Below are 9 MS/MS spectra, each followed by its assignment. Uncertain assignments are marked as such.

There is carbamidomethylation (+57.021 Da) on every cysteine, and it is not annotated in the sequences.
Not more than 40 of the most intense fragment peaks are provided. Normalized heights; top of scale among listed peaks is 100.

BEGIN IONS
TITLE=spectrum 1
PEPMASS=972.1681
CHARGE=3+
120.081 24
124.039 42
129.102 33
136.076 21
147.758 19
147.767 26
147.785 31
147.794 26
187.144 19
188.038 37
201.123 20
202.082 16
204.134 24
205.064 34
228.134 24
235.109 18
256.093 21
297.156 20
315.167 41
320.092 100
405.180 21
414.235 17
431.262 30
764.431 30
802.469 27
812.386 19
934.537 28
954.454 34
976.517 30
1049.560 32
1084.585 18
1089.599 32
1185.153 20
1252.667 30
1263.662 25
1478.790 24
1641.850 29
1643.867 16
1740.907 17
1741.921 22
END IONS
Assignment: unidentified
Neutral mass: 2913.482 Da

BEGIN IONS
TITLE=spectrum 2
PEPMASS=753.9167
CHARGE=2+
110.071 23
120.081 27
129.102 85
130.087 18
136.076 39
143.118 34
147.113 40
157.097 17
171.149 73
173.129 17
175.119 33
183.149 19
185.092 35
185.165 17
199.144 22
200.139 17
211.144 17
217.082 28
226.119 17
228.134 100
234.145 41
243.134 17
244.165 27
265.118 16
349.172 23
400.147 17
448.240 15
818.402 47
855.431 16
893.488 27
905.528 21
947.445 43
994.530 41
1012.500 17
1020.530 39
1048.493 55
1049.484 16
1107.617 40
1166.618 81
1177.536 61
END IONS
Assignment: not identified
Neutral mass: 1505.819 Da

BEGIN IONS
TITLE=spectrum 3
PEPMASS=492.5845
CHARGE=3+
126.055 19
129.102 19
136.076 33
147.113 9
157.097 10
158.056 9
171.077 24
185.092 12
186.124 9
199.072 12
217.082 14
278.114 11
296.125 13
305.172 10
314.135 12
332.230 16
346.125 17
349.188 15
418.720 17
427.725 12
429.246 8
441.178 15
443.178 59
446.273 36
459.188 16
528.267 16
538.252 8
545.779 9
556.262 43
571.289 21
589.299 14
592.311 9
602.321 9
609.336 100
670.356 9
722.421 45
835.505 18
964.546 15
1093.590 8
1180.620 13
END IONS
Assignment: (pyro)-ESPSEEIIYNGKK, probability 99%
Elemental formula: C65H102N16O23
Intensity explained: 75%
Neutral mass: 1474.732 Da
Peak identities: 609.336 y5 | 443.178 internal-PSEE | 722.421 y6 | 556.262 internal-PSEEI | 446.273 y4 | 136.076 immonium Y | 171.077 a2 | 129.102 y1-18 | 835.505 y7 | 346.125 internal-SEE | 332.230 y3 | 964.546 y8 | 217.082 internal-SE | 1180.620 y10 | 296.125 b3 | 185.092 internal-SP | 314.135 internal-PSE | 199.072 b2 | 278.114 b3-18 | 157.097 internal-SP-28 | 305.172 y5^2+ | 592.311 y5-17 | 186.124 internal-GK | 147.113 y1 | 429.246 y4-17 | 1093.590 y9

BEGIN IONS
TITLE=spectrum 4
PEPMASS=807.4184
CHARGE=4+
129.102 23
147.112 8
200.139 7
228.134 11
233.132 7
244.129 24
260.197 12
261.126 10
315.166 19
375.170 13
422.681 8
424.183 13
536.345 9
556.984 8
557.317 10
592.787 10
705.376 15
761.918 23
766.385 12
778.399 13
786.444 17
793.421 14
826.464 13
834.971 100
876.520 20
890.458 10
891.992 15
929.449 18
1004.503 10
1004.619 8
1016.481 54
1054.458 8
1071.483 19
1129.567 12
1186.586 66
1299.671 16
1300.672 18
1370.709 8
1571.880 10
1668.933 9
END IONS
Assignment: no confident match
Neutral mass: 3225.644 Da

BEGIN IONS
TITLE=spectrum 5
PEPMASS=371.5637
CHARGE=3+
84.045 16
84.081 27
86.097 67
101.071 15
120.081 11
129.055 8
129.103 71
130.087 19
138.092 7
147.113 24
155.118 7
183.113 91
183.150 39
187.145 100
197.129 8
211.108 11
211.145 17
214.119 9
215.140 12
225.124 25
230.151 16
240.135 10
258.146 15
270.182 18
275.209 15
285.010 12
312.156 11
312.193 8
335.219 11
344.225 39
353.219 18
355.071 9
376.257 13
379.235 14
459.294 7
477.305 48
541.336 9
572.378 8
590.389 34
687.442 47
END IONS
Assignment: (pyro)-EVTIPLTTKK picked at isotope +1, probability 99%
Elemental formula: C51H90N12O15
Intensity explained: 81%
Neutral mass: 1111.669 Da (M+1 peak)
Peak identities: 187.145 internal-TI-28 | 183.113 a2 | 129.103 y1-18 | 86.097 immonium L/I | 477.305 y4 | 687.442 y6 | 344.225 y6^2+ | 183.150 internal-IP-28 | 590.389 y5 | 84.081 immonium K-17 | 147.113 y1 | 130.087 y1-17 | 211.145 internal-IP | 230.151 y4-18^2+ | 84.045 a1 | 275.209 y2 | 376.257 y3 | 215.140 internal-TI | 335.219 y6-18^2+ | 312.156 b3 | 211.108 b2 | 541.336 internal-PLTTK | 312.193 internal-TIP | 572.378 y5-18 | 197.129 internal-TI-18 | 459.294 y4-18

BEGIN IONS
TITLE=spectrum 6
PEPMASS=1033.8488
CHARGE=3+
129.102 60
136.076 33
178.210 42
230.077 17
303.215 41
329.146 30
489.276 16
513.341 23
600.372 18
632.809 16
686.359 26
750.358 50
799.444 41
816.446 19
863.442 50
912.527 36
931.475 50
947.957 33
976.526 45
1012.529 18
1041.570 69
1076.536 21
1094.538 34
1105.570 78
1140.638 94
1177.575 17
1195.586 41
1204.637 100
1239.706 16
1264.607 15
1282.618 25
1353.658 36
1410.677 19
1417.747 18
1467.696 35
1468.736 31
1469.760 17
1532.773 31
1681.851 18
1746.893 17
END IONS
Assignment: KLASLSSEDYTSAGGVDNVVEIINM(ox)ADRK picked at isotope +1, probability 99%
Elemental formula: C130H216N36O49S
Intensity explained: 90%
Neutral mass: 3098.525 Da (M+1 peak)
Peak identities: 1204.637 y10 | 1140.638 y10-64 | 1105.570 y9 | 1041.570 y9-64 | 129.102 y1-18 | 931.475 b9 | 750.358 y6 | 863.442 y7 | 976.526 y8 | 303.215 y2 | 1195.586 b11 | 799.444 y7-64 | 912.527 y8-64 | 1353.658 b13 | 1467.696 b15 | 1094.538 b10 | 136.076 immonium Y | 947.957 b19^2+ | 1532.773 y13 | 329.146 internal-VDN | 686.359 y6-64 | 1282.618 b12 | 513.341 b5 | 1076.536 b10-18 | 816.446 b8 | 1410.677 b14 | 1417.747 y12 | 600.372 b6 | 1177.575 b11-18 | 230.077 internal-DN | 489.276 y4 | 1239.706 y11-64 | 632.809 b12-18^2+ | 1264.607 b12-18

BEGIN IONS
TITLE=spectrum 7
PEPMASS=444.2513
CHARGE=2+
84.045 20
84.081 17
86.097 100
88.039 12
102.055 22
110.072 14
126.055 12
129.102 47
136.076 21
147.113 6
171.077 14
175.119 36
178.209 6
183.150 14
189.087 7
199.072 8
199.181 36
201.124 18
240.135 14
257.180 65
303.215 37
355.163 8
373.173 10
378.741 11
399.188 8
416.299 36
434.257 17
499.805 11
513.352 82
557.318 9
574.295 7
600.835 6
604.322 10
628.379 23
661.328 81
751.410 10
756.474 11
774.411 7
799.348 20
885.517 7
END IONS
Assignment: (ac)-TNDPIKR picked at isotope +2, probability 90%
Elemental formula: C37H64N12O13
Intensity explained: 45%
Neutral mass: 886.488 Da (M+2 peak)
Peak identities: 86.097 immonium L/I | 513.352 y4 | 257.180 y4^2+ | 303.215 y2 | 175.119 y1 | 416.299 y3 | 628.379 y5 | 84.081 immonium K-17 | 88.039 immonium D

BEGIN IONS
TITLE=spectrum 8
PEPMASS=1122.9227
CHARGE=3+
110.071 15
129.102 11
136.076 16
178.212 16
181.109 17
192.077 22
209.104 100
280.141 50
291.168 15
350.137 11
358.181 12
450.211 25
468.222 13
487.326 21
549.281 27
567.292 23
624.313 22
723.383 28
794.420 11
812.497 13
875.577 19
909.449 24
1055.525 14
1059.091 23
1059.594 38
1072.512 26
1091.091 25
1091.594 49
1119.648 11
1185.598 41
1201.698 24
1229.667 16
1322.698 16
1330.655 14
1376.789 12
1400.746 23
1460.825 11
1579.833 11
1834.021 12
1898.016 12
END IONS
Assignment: no reliable match
Neutral mass: 3365.746 Da

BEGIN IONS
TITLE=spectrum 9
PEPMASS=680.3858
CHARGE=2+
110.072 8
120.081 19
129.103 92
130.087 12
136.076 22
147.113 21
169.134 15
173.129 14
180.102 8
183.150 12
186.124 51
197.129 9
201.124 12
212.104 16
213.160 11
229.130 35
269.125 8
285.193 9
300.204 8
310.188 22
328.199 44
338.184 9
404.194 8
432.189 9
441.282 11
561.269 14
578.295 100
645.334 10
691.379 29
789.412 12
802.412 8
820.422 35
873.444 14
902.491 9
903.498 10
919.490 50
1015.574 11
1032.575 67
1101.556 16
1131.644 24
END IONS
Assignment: (ac)-GKVLVELPNGYK picked at isotope +1, probability 99%
Elemental formula: C63H103N15O18
Intensity explained: 58%
Neutral mass: 1358.757 Da (M+1 peak)
Peak identities: 578.295 y5 | 129.103 y1-18 | 1032.575 y9 | 919.490 y8 | 820.422 y7 | 691.379 y6 | 1131.644 y10 | 136.076 immonium Y | 147.113 y1 | 212.104 internal-PN | 561.269 y5-17 | 130.087 y1-17 | 213.160 internal-VL | 432.189 internal-PNGY | 269.125 internal-PNG | 802.412 y7-18

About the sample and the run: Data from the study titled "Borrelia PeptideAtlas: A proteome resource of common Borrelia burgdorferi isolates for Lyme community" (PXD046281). Species sampled: Borreliella burgdorferi. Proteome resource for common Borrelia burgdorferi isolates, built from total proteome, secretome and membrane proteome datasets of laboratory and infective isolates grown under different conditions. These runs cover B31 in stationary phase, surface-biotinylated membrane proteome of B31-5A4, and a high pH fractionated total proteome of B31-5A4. Cultured spirochetes; membrane proteins enriched by surface biotinylation, total proteome fractionated by high pH reversed-phase chromatography; tryptic digests analysed by LC-MS/MS (Q Exactive and other instruments).